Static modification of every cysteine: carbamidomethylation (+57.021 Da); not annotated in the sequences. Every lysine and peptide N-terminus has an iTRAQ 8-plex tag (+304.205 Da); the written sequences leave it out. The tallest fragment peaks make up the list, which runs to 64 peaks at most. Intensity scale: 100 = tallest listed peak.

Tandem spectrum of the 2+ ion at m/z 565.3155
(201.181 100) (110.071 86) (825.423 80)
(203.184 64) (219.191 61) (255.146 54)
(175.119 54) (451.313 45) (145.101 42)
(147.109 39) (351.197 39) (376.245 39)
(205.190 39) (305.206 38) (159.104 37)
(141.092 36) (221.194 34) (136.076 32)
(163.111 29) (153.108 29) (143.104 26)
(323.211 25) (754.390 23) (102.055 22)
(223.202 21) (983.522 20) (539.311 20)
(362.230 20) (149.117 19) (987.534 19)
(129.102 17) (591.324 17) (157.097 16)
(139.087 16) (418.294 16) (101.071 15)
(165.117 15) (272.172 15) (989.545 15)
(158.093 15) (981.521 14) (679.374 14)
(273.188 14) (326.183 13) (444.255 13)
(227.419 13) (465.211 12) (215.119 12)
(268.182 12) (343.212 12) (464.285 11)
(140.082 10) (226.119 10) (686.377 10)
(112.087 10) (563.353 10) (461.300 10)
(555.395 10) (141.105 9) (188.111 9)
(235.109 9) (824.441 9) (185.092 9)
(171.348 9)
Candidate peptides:
1. AYFTAPR, almost certain, 99%
PTMs: only the fixed ones
Chemical formula: C46[13C]7H80N13[15N]O13
Theoretical neutral mass: 1128.6234 Da
Mass error: -6.2 ppm
Cleavages seen: 6 of 6
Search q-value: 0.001
Protein: General transcription factor 3C polypeptide 2 (GTF3C2, A0A8C2P1F6)
Residues: 706-712
Taxon: Capra hircus
Residues the ladder does not order: none
Peak labels:
m/z 175.119: y1
m/z 272.172: y2
m/z 343.212: y3
m/z 444.255: y4
m/z 591.324: y5
m/z 754.390: y6
m/z 376.245: b1
m/z 539.311: b2
m/z 686.377: b3
m/z 158.093: y1-NH3
m/z 255.146: y2-NH3
m/z 326.183: y3-NH3
m/z 112.087: immonium R-NH3
m/z 136.076: immonium Y

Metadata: The specimen is from Capra hircus. Recorded for this sample: strain: Anhui white goat; material: ovary; itraq mix: prepubertal and pubertal ovaries. Digestion was done with trypsin. Measured on Q Exactive HF.